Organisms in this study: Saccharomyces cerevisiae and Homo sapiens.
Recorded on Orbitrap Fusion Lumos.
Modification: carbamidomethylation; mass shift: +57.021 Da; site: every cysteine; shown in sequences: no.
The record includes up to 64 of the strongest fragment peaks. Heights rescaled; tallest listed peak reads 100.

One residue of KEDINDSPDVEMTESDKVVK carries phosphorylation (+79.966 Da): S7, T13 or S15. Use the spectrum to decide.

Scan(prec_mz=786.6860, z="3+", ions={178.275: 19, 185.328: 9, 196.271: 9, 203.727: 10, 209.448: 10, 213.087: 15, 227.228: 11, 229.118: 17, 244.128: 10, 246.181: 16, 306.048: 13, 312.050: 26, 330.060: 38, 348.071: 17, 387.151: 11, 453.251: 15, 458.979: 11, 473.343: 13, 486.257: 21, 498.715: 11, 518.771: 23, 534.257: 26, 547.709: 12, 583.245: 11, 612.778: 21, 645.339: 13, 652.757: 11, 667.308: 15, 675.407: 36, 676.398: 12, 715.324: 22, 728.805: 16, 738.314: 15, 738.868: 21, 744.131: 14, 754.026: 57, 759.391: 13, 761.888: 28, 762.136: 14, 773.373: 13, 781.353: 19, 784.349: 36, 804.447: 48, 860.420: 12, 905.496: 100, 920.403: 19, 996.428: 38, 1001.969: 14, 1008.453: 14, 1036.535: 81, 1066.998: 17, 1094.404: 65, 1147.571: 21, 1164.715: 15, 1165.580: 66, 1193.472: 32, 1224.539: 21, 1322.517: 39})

The signal assigned to y8 at 905.496, y9 at 1036.535 and y10 at 1165.580 is compatible with S7 and not with T13. Compatible with y8 at 905.496, y9 at 1036.535 and y10 at 1165.580: S7. Not compatible: S15. Answer: S7 (KEDINDS[Phospho]PDVEMTESDKVVK).

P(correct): 99%
Labelled peaks: 213.087 is int PD; 229.118 is int DI; 244.128 is int DK; 246.181 is y2; 453.251 is y8^2; 473.343 is y4; 486.257 is b4; 498.715 is b9-H3PO4^2; 518.771 is y9^2; 547.709 is b9^2; 612.778 is b11-H3PO4^2; 652.757 is b11-H2O^2; 675.407 is y6; 715.324 is b6; 738.868 is y13^2; 754.026 is precursor-H3PO4^3; 773.373 is y14-H3PO4^2; 784.349 is b7-H3PO4; 804.447 is y7; 905.496 is y8; 996.428 is b9-H3PO4; 1001.969 is y18-H3PO4^2; 1036.535 is y9; 1094.404 is b9; 1147.571 is y10-H2O; 1165.580 is y10; 1193.472 is b10; 1224.539 is b11-H3PO4; 1322.517 is b11